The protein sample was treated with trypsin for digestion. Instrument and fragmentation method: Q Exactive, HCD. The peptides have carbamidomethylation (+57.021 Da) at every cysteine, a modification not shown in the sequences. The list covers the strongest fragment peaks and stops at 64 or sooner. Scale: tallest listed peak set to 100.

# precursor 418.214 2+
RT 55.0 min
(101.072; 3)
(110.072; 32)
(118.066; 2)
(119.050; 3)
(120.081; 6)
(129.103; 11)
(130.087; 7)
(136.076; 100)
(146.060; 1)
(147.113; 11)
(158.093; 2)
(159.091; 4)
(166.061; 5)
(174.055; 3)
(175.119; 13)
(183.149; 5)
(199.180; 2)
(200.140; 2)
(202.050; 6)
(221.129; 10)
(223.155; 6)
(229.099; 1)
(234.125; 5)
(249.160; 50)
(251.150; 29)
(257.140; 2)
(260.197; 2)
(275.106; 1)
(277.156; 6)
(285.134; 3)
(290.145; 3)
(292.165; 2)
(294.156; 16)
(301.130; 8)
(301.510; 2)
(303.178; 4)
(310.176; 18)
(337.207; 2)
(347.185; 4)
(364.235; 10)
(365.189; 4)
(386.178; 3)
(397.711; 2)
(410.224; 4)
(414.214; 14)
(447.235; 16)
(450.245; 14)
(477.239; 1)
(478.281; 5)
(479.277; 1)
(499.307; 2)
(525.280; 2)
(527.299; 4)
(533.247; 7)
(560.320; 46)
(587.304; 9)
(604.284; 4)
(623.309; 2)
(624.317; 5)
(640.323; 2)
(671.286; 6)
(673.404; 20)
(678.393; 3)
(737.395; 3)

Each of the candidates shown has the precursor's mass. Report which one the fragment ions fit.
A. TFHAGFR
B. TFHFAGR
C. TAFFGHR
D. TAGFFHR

Chosen: B (TFHFAGR). Per candidate, the matched b and y ions number 5 for A, 8 for B, 1 for C and 1 for D.

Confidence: 95%
Peak annotations: 175.119 [y1], 303.178 [y3], 450.245 [y4], 587.304 [y5], 294.156 [y5²⁺], 386.178 [b3], 533.247 [b4], 604.284 [b5], 158.093 [y1-NH3], 221.129 [a2], 110.072 [immonium H], 120.081 [immonium F]